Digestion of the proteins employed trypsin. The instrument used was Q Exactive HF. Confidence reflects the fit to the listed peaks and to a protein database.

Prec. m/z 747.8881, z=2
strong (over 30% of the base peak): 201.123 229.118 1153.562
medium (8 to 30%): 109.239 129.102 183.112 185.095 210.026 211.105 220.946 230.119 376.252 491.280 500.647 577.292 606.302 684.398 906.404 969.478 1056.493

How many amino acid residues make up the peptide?
13 amino acid residues.

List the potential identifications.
{"EVIPSSYLDDKTK": "99%"}

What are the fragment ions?
129.102: y1-18; 201.123: a2; 211.105: b2-18; 229.118: b2; 376.252: y3; 491.280: y4; 577.292: y10^2+; 606.302: y5; 969.478: y8; 1056.493: y9; 1153.562: y10

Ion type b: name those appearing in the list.
b2.

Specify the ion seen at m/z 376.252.
What appears at m/z 376.252 is y3, namely the last 3 residues (KTK), charge 1+.